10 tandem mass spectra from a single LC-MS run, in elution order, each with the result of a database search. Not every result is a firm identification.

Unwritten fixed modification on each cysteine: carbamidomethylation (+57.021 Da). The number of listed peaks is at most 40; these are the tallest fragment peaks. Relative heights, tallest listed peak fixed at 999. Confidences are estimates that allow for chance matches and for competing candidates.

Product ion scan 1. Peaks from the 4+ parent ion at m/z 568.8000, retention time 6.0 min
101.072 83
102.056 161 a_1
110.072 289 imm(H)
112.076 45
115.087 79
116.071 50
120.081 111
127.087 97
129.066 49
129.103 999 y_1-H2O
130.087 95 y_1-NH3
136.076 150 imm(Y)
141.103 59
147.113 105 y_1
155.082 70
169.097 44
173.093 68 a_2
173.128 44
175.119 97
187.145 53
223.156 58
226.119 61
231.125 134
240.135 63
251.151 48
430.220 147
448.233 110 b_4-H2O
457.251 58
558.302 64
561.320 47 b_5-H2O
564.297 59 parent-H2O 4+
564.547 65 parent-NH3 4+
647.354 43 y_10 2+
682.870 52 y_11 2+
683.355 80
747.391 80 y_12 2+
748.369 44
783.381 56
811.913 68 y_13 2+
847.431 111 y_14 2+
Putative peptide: EAKHIAEEADRKYEEVARK
ID confidence: strong
Bond coverage: 6 of 18

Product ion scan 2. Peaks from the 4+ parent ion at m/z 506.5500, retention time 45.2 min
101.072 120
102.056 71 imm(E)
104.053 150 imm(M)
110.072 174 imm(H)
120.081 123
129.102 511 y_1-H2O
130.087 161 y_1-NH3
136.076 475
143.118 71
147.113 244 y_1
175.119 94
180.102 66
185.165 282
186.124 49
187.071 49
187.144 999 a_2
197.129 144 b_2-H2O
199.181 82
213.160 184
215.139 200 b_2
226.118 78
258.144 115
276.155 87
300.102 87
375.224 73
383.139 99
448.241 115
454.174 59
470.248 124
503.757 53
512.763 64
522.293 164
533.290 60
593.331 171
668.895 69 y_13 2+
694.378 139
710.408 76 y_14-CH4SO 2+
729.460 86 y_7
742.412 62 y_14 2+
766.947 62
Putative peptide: TLVLLM[+15.9949]GKEGVHGGLINKK
ID confidence: strong
Bond coverage: 5 of 18

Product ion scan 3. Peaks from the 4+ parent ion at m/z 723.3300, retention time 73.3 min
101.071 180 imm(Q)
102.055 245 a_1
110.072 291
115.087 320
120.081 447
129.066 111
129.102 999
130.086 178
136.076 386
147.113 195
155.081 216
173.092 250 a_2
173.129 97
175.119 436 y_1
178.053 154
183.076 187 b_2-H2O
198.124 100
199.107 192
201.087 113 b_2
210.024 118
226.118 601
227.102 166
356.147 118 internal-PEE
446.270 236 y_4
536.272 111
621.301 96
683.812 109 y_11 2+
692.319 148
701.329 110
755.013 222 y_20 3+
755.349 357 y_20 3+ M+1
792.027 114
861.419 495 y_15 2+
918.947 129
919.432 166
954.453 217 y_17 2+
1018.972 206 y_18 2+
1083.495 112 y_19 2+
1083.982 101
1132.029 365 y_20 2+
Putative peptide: EASDPQPEEADGGLKSWRESCDSALR
ID confidence: strong
Bond coverage: 9 of 25

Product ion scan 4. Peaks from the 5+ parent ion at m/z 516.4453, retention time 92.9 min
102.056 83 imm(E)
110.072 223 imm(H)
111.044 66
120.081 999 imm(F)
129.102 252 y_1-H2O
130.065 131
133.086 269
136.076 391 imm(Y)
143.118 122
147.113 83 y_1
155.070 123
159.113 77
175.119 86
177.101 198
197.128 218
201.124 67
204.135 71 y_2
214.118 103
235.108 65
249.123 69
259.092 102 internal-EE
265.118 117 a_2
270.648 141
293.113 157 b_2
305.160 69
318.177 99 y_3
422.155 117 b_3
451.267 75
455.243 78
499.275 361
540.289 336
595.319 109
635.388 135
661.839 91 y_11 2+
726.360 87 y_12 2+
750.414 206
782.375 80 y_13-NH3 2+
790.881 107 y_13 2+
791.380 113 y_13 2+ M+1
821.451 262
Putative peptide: YEEVSVSGFEEFHRAVEQHNGK
ID confidence: strong
Bond coverage: 8 of 21

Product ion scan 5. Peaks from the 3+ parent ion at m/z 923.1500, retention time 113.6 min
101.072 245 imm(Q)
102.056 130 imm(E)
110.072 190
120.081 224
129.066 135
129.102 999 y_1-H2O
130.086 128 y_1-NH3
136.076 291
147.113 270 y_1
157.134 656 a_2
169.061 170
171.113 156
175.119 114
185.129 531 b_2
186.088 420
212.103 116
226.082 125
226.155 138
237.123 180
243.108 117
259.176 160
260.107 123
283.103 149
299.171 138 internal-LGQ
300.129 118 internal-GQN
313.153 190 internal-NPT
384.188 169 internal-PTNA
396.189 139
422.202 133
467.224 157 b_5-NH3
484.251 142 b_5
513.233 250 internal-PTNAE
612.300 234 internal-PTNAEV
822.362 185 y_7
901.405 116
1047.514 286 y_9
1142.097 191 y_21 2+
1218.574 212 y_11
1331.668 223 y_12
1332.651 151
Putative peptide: ALGQNPTNAEVLKVLGNPKSDEMNVK with an M+1 precursor
ID confidence: weak
Alternative assignments: ALGQNPTN[+0.9840]AEVLKVLGNPKSDEMNVK (very weak); ALGQN[+0.9840]PTNAEVLKVLGNPKSDEMNVK (very weak)

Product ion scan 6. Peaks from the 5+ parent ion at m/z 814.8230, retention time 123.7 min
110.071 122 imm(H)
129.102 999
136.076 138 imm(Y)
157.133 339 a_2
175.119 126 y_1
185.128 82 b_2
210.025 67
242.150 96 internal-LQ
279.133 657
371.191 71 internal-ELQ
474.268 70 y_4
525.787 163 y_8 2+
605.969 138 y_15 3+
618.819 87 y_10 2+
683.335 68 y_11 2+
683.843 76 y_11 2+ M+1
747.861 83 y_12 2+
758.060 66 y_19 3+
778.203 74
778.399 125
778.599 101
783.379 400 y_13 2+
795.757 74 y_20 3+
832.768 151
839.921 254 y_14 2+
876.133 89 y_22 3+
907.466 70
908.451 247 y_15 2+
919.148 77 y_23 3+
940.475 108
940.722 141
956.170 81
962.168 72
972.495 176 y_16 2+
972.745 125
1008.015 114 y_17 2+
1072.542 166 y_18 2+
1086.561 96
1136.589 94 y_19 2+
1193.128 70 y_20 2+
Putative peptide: ALKDEEKMELQEIQLKEAKHIAEEADRKYEEVAR
ID confidence: very strong
Bond coverage: 17 of 33

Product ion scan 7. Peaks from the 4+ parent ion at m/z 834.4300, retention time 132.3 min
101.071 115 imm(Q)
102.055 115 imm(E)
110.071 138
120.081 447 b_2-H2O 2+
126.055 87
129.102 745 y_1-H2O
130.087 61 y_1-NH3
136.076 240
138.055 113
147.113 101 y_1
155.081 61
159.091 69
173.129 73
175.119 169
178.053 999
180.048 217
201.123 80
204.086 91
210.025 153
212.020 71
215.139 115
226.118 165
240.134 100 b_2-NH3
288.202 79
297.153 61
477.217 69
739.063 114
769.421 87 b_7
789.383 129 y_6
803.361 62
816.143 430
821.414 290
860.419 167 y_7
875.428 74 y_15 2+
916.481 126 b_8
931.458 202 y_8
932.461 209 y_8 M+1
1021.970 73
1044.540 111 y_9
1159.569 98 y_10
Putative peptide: KQQDVLGFLEAN[+0.9840]KIGFEEKDIAANEENRK
ID confidence: weak
Alternative assignments: KQQDVLGFLEANKIGFEEKDIAANEENRK with an M+1 precursor (very weak)

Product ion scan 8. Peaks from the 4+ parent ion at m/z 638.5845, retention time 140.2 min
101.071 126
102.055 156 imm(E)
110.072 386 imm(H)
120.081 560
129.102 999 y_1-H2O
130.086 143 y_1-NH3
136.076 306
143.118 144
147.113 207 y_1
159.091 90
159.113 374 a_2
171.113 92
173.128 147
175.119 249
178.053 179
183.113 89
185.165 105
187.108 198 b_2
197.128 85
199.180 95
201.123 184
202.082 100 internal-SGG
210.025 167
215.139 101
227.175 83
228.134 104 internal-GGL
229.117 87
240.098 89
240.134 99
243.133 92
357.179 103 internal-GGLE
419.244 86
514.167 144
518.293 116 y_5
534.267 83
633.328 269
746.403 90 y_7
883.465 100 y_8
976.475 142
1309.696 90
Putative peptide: VSGGLEVLAEKCPNLTHLN[+0.9840]LSGNK
ID confidence: moderate
Alternative assignments: VSGGLEVLAEKCPNLTHLNLSGN[+0.9840]K (very weak)

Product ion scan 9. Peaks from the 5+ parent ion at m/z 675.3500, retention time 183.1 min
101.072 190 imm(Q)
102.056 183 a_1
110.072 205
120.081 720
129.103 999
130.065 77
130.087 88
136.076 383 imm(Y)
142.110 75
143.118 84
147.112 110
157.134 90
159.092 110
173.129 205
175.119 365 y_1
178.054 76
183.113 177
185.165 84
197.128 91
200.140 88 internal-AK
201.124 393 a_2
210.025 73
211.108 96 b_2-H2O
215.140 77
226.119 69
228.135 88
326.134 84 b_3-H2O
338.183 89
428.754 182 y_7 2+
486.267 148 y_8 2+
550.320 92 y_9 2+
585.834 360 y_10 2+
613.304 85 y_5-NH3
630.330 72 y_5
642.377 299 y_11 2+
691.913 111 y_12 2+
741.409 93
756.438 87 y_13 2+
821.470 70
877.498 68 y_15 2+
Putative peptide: EVDLKDYEDQQKQLEQ[+0.9840]VIAKDLLPSRDR
ID confidence: moderate

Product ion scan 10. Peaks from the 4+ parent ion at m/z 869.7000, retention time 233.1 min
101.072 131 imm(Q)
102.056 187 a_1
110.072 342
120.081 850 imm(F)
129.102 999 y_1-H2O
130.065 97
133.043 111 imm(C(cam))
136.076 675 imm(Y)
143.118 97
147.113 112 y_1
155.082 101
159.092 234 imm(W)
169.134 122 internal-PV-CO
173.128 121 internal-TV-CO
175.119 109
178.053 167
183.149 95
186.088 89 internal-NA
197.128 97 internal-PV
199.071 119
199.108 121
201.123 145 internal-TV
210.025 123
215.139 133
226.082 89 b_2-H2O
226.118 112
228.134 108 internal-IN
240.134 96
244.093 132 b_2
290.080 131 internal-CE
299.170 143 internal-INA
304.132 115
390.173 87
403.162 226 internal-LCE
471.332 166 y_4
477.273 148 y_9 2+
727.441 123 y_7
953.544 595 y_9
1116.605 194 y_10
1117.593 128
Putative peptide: ENFQNWLKDGTVLCELINALYPEGQAPVKK with an M+1 precursor
ID confidence: weak

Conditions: The specimen is from Homo sapiens. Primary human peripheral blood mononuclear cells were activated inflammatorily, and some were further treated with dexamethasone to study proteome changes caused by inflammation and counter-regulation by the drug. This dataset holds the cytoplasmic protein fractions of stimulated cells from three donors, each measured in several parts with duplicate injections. Conditions of this sample: material: peripheral blood mononuclear cells; treatment: inflammatory stimulation; extract: cytoplasmic protein fraction; method: Q Exactive, shotgun LC-MS/MS. Protease used: trypsin. Fragmentation type: HCD.